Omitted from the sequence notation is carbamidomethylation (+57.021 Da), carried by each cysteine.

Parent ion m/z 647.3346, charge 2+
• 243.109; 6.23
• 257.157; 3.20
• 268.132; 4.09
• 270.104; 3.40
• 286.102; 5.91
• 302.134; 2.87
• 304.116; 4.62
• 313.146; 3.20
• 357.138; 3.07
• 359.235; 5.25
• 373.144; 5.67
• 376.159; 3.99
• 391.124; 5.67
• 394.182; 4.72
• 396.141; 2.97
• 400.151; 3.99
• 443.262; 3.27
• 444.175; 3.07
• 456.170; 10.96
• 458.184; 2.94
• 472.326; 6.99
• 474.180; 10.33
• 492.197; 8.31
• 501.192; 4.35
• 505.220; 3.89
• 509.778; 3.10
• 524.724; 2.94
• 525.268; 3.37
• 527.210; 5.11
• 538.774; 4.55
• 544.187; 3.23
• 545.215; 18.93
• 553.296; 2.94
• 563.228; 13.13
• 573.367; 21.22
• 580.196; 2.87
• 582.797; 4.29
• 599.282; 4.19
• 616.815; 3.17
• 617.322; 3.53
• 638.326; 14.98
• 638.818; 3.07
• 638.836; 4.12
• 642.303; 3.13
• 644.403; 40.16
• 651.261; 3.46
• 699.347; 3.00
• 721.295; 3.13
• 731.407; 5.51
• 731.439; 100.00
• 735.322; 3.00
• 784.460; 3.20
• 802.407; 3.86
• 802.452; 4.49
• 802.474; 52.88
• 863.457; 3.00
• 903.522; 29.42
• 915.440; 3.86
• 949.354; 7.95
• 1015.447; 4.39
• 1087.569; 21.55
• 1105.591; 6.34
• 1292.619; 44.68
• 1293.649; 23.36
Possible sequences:
1. STSDTASATLLAR	0.99
Elemental formula: C52H92N16O22
Theoretical neutral mass: 1292.6572 Da
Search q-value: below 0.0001
Protein: Mannosyl phosphorylinositol ceramide synthase SUR1 (SUR1, P33300)
Location: 328-340
Peak annotations: {"359.235": "y3", "443.262": "y9-H2O 2+", "472.326": "y4", "474.180": "b5-H2O", "492.197": "b5", "509.778": "y10 2+", "545.215": "b6-H2O", "553.296": "y11 2+", "563.228": "b6", "573.367": "y5", "638.326": "prec-H2O 2+", "638.818": "prec-NH3 2+", "644.403": "y6", "721.295": "b8", "731.439": "y7", "784.460": "y8-H2O", "802.474": "y8", "903.522": "y9", "1087.569": "y11-H2O", "1105.591": "y11"}

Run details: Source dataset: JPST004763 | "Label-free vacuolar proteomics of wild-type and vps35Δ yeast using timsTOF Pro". Sample source (organism): Saccharomyces cerevisiae. The protein sample was treated with trypsin for digestion. Instrument: timsTOF Pro.